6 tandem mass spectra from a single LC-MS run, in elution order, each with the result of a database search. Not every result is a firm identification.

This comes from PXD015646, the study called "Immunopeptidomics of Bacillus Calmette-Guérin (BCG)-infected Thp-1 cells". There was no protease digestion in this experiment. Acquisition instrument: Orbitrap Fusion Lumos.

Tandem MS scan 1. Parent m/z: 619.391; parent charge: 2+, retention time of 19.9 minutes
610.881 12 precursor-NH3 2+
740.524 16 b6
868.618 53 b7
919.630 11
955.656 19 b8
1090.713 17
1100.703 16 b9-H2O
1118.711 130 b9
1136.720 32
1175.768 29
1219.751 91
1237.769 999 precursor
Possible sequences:
* AKKRKKKSYT: 90%
Chemical formula: C55H100N18O14
Share of listed intensity explained: 87%
Neutral mass: 1236.767 Da

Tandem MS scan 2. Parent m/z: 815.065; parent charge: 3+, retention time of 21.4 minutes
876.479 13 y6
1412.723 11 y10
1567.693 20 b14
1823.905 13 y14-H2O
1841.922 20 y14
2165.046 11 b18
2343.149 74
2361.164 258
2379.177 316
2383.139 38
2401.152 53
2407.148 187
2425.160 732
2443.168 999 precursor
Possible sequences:
* GPGKM[Oxidation]DSRGEHRQDRRERPY: 60%
* none of these: 40%
Neutral mass: 2442.173 Da

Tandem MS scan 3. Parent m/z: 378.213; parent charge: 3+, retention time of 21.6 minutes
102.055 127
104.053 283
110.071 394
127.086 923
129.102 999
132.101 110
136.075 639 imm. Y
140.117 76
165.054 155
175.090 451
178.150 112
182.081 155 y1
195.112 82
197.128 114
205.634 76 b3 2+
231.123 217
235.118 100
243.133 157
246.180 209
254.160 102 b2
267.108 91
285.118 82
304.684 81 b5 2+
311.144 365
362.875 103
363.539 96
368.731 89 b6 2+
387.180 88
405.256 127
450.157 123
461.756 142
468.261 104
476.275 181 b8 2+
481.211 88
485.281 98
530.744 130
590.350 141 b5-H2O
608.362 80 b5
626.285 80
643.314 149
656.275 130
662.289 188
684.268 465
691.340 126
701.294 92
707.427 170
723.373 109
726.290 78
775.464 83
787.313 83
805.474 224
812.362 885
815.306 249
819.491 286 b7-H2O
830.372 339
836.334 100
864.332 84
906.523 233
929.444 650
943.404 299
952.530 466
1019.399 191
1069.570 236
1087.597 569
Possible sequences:
* RPRPTKTNY: 90%
Chemical formula: C49H81N17O14
Share of listed intensity explained: 13%
Neutral mass: 1131.617 Da

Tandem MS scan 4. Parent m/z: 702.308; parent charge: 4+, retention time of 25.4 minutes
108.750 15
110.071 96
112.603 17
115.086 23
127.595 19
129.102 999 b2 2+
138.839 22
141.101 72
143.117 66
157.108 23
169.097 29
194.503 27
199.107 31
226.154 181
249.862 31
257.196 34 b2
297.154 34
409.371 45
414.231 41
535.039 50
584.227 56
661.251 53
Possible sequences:
* KKFKNC[Carbamidomethyl]FQSC[Carbamidomethyl]LC[Carbamidomethyl]C[Carbamidomethyl]C[Carbamidomethyl]C[Carbamidomethyl]YQSKSL: 60%
* none of these: 40%
Neutral mass: 2805.203 Da

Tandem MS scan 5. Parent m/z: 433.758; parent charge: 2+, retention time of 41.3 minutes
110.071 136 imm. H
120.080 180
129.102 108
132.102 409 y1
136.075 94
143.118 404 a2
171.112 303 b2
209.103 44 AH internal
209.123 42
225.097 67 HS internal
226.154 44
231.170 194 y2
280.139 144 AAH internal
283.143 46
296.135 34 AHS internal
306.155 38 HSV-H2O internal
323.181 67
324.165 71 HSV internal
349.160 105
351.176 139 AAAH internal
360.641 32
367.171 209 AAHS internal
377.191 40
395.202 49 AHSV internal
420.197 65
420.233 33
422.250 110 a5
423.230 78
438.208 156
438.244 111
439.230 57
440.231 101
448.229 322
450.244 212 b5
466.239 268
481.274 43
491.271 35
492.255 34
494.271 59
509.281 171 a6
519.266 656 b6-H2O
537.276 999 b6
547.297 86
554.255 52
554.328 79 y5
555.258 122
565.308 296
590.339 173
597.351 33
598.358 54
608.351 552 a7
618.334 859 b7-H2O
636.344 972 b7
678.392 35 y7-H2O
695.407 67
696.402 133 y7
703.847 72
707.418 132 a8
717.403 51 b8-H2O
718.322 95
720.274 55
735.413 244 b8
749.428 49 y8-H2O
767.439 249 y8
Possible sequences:
* VAAAHSVVL: 99%
Chemical formula: C39H67N11O11
Share of listed intensity explained: 71%
Neutral mass: 865.501 Da

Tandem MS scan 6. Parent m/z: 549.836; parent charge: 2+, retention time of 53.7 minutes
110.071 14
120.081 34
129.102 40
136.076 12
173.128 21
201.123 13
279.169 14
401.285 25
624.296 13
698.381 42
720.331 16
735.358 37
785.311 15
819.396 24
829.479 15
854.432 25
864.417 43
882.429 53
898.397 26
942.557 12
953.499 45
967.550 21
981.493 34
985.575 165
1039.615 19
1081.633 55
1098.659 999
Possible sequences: unknown
Neutral mass: 1097.657 Da